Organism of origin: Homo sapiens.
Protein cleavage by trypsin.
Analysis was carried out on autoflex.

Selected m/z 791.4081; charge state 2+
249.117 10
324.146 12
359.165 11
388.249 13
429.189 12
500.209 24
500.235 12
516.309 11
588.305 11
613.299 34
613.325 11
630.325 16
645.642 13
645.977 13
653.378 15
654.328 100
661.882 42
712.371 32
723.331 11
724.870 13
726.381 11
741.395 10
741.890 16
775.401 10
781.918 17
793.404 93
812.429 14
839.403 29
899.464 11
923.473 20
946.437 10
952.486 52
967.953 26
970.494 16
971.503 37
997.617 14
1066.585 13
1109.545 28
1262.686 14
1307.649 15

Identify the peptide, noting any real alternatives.
TGPFNLLC(+57.02)YQLQK (prob. 99%)

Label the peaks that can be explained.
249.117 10 ?
324.146 12 ?
359.165 11 ?
388.249 13 y3
429.189 12 ?
500.209 24 b5-17
500.235 12 ?
516.309 11 y4
588.305 11 ?
613.299 34 b6-17
613.325 11 ?
630.325 16 b6
645.642 13 ?
645.977 13 ?
653.378 15 ?
654.328 100 ?
661.882 42 ?
712.371 32 y11(2+)
723.331 11 ?
724.870 13 ?
726.381 11 b7-17
741.395 10 ?
741.890 16 ?
775.401 10 ?
781.918 17 ?
793.404 93 ?
812.429 14 ?
839.403 29 y6
899.464 11 ?
923.473 20 ?
946.437 10 ?
952.486 52 y7
967.953 26 ?
970.494 16 ?
971.503 37 ?
997.617 14 ?
1066.585 13 ?
1109.545 28 ?
1262.686 14 ?
1307.649 15 b11

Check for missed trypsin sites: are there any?
Zero missed sites.

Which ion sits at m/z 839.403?
At m/z 839.403: y6, corresponding to the last 6 residues (CYQLQK), charge 1+.

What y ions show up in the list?
y3, y4, y6, y7 and y11.

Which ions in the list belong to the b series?
b6 and b11.